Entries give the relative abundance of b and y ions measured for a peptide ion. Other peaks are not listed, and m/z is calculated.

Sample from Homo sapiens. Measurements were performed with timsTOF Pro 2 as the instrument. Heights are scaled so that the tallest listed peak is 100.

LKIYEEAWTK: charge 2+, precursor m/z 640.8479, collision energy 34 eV
634.320/80 [y5+] 647.376/80 [b5+] 763.362/19 [y6+]
926.425/41 [y7+] 1039.510/100 [y8+]

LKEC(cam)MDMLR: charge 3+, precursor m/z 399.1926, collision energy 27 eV
288.203/30 [y2+] 371.229/100 [b3+] 419.243/52 [y3+]
531.260/33 [b4+] 534.270/78 [y4+] 665.311/89 [y5+]
825.342/28 [y6+] 954.384/43 [y7+]

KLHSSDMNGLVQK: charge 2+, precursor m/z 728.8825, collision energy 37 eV
374.240/100 [y3+] 379.245/24 [b3+] 466.277/45 [b4+]
668.336/100 [b6+] 799.377/43 [b7+] 904.456/96 [y8+]
913.420/57 [b8+] 970.441/43 [b9+] 991.488/98 [y9+]
1078.520/67 [y10+] 1083.525/100 [b10+] 1182.594/24 [b11+]
1215.579/20 [y11+]

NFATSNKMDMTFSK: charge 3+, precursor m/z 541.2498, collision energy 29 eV
382.190/52 [b7++] 447.711/18 [b8++] 505.224/35 [b9++]
521.235/21 [b5+] 551.257/37 [y9++] 613.301/47 [y5+]
635.278/100 [b6+] 680.815/9 [y12++] 728.328/16 [y6+]
763.373/18 [b7+] 894.414/10 [b8+] 1009.441/16 [b9+]

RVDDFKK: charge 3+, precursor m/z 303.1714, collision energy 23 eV
256.177/9 [b2+] 275.208/34 [y2+] 371.204/100 [b3+]
422.276/37 [y3+] 486.231/90 [b4+] 537.303/18 [y4+]
633.299/29 [b5+]

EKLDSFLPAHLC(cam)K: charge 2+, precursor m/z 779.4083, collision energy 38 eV
307.143/30 [y2+] 371.229/69 [b3+] 420.228/41 [y3+]
486.256/11 [b4+] 557.286/49 [y4+] 628.324/10 [y5+]
725.376/100 [y6+] 833.440/43 [b7+] 838.460/43 [y7+]
985.529/77 [y8+] 1001.530/20 [b9+] 1072.561/10 [y9+]
1187.588/37 [y10+] 1251.673/35 [b11+] 1300.672/30 [y11+]

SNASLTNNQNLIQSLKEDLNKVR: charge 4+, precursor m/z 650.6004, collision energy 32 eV
202.082/100 [b2+] 473.235/46 [b5+] 557.833/80 [y9++]
629.409/69 [y5+] 665.378/45 [y11++] 721.920/25 [y12++]
778.462/42 [y13++] 835.483/25 [y14++] 873.479/34 [y7+]
956.534/30 [y16++] 1001.574/27 [y8+] 1064.079/45 [y18++]

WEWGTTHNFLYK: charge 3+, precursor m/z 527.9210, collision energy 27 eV
310.176/37 [y2+] 411.219/84 [y6++] 423.260/64 [y3+]
502.208/12 [b3+] 512.267/100 [y8++] 540.777/75 [y9++]
633.817/33 [y10++] 684.372/55 [y5+] 821.430/28 [y6+]
922.478/70 [y7+]